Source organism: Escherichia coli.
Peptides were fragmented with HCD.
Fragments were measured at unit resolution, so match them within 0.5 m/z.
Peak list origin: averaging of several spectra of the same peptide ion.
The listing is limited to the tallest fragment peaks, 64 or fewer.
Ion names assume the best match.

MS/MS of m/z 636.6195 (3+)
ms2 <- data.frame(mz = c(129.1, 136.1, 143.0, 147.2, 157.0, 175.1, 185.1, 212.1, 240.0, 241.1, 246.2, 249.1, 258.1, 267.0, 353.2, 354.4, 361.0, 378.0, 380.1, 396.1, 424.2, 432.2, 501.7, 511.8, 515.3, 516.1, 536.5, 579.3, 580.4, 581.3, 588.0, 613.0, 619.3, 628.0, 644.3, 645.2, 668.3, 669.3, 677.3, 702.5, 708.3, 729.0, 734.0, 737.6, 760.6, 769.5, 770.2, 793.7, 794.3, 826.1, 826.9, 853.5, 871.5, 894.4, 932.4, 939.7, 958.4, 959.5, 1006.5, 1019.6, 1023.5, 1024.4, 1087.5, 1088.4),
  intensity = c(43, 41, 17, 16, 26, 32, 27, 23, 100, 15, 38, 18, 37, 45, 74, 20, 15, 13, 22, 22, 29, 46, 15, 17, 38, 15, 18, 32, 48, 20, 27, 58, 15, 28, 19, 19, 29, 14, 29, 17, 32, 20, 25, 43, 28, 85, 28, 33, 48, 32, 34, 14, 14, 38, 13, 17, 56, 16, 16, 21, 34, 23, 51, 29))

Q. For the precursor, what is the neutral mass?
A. Mass (neutral) 1906.837 Da, computed as (m/z − 1.00728) × 3.

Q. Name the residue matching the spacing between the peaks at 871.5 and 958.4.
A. The peaks are 86.9 apart, matching serine (S) with residue mass 87.0.

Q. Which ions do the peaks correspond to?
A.
- 175.1: y1
- 246.2: y2
- 432.2: y4
- 579.3: y5
- 708.3: y6
- 871.5: y7
- 958.4: y8
- 1087.5: y9
- 613.0: y10 2+
- 677.3: y11 2+
- 734.0: y12 2+
- 769.5: y13 2+
- 826.1: y14 2+
- 258.1: b2
- 853.5: y7-H2O
- 668.3: y11-H2O 2+
- 353.2: b3-H2O
- 424.2: b4-H2O
- 136.1: Y immonium
- 354.4: b3-H2O isotope
- 959.5: y8 isotope
- 1088.4: y9 isotope

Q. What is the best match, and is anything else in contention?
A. EQLALEHESYEM[Oxidation]GEAR (99%)